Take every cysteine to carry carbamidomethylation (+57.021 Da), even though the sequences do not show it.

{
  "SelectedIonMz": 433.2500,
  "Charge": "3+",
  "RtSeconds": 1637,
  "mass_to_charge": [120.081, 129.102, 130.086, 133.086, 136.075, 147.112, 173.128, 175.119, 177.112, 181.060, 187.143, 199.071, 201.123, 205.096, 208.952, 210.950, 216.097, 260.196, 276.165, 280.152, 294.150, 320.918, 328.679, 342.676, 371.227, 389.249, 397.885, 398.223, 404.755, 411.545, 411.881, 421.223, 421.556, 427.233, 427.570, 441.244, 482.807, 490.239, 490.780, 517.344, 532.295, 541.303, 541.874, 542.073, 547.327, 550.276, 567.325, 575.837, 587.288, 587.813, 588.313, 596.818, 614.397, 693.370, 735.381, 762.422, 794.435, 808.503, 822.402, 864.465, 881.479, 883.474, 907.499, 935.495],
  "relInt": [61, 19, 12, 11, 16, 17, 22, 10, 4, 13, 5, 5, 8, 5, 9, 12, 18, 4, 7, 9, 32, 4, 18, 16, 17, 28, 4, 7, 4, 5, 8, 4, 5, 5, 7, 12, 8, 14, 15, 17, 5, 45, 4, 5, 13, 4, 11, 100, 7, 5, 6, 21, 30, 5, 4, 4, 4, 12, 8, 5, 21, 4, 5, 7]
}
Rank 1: FGERPPPKRLT
Match probability: 0.99
Formula: C59H96N18O15; Monoisotopic mass: 1296.7303 Da; Error: -1.6 ppm; Share of listed intensity explained: 44%; Bond coverage: 8 of 10; Taxon: Homo sapiens; Observed mass: 1296.728 Da
Peak identities:
ion	m/z
imm(F)	120.081
b2	205.096
b5^2	294.150
b6^2	342.676
y3	389.249
y7^2	404.755
precursor-NH3^3	427.570
y8^2	482.807
b4	490.239
y4	517.344
y9^2	547.327
y10-NH3^2	567.325
y10^2	575.837
b5	587.288
y5	614.397
y7	808.503

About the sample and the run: The sample material stems from Homo sapiens. The experiment used HCD for fragmentation.